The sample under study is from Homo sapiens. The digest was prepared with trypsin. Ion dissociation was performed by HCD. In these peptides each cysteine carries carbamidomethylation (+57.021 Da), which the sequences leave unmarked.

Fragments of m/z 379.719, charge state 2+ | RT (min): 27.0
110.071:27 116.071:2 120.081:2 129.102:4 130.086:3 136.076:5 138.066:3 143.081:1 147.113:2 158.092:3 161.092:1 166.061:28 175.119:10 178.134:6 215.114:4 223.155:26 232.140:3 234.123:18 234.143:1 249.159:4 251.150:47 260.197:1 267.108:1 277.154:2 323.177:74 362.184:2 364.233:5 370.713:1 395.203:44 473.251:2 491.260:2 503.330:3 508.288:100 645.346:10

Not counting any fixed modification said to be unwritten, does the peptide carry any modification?
No.

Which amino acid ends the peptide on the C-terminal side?
Arginine, i.e. R.

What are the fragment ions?
175.119: y_1, 232.140: y_2, 395.203: y_3, 508.288: y_4, 645.346: y_5, 323.177: y_5^2, 251.150: b_2, 364.233: b_3, 158.092: y_1-NH3, 215.114: y_2-NH3, 491.260: y_4-NH3, 223.155: a_2, 370.713: precursor-H2O^2, 249.159: int(IY-CO), 277.154: int(IY), 110.071: imm H, 136.076: imm Y

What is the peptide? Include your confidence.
{"IHIYGR": "confident"}

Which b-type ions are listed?
b2 and b3.